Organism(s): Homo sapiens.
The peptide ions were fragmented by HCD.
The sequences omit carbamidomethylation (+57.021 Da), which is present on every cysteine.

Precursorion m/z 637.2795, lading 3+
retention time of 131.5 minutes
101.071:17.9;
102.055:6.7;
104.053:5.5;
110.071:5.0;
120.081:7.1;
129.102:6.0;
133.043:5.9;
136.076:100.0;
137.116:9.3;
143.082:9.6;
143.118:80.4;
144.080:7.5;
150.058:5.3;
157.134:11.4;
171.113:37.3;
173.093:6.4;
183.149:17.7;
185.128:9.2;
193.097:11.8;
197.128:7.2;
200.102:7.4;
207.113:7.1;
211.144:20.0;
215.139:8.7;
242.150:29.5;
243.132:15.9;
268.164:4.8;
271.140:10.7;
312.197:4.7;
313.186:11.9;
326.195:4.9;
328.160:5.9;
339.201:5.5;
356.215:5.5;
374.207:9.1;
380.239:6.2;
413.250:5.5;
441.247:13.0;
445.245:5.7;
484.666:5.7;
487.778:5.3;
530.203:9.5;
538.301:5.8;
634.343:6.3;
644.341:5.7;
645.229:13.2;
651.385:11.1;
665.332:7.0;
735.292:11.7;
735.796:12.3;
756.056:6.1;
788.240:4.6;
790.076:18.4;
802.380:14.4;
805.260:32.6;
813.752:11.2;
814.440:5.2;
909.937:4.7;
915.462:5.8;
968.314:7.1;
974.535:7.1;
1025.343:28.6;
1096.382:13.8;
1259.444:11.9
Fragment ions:
136.076  imm. Y
143.118  a2
171.113  b2
805.260  y6
242.150  b3
1025.343  y8
211.144  int(PL)
101.071  imm. Q
183.149  int(PL-CO)
1096.382  y9
645.229  y5
441.247  b5
735.796  y12 2+ 13C
313.186  b4
1259.444  y10
735.292  y12 2+
157.134  int(IA-CO)
651.385  b7
271.140  int(AAQ)
143.082  int(AA)
530.203  y4
185.128  int(IA)
374.207  int(PLY)
200.102  int(AQ)
968.314  y7
665.332  int(PLYAGY)
102.055  imm. E
133.043  imm. C(cam)
538.301  b6
484.666  y7 2+
445.245  int(PLYA)
104.053  imm. M
339.201  int(QPL)
413.250  a5
150.058  y1
814.440  b8
110.071  imm. H
788.240  y6-NH3
Match: GIAAQPLYAGYCN(deam)HENM, good / GIAAQPLYAGYCNHEN(deam)M, speculative
Modifications: deamidation on N13
Monoisotopic mass: 1908.8135 Da
Precursor mass error: +1.7 ppm
Cleavages seen: 13 of 16
Source protein: Beta-hexosaminidase subunit beta (HEXB, P07686)
Protein positions: 540-556
Species: Homo sapiens
Measured neutral mass: 1908.817 Da
Order not shown by the fragments: G1-I2, H14-N16